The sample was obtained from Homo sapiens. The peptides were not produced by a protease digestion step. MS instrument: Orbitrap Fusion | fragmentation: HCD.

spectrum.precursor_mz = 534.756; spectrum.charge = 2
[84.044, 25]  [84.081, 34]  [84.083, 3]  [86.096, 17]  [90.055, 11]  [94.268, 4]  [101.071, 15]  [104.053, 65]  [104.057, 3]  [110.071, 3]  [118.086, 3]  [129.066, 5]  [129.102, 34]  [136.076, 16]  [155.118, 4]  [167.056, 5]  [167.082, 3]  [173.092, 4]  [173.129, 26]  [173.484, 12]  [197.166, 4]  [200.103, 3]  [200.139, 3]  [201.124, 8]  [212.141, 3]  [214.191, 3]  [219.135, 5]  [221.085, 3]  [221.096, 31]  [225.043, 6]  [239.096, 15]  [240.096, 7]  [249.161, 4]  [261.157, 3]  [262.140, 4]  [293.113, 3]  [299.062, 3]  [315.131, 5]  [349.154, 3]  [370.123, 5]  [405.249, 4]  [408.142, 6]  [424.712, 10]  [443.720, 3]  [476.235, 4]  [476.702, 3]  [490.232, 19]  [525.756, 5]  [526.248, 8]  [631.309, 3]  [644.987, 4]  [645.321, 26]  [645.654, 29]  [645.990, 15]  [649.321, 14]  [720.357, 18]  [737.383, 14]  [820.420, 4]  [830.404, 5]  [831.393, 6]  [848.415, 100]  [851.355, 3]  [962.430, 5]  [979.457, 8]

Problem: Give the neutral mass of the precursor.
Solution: Computed: 1067.497 Da. Method: (m/z − 1.00728) × 2.

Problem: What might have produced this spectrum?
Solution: KLYEDAQMA, firm

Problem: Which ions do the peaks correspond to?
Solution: 90.055 (y1); 221.096 (y2); 349.154 (y3); 405.249 (b3); 649.321 (b5); 720.357 (b6); 848.415 (b7); 424.712 (b7^2); 979.457 (b8); 490.232 (b8^2); 631.309 (b5-H2O); 830.404 (b7-H2O); 831.393 (b7-NH3); 962.430 (b8-NH3); 214.191 (a2); 820.420 (a7); 525.756 (p-H2O^2); 200.103 (internal AQ); 293.113 (internal YE); 315.131 (internal DAQ); 408.142 (internal YED); 84.044 (imm E-H2O); 84.081 (imm K-NH3); 86.096 (imm L/I); 101.071 (imm Q); 104.053 (imm M); 136.076 (imm Y)

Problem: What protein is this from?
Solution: Rap guanine nucleotide exchange factor 2 (RAPGEF2, Q9Y4G8), residues 966 to 974; it is shared, with other genes numbering 1.

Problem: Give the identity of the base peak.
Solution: For m/z 848.415, the assignment is b7: the first 7 residues (KLYEDAQ), charge 1+.

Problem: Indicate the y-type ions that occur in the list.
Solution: y1, y2 and y3.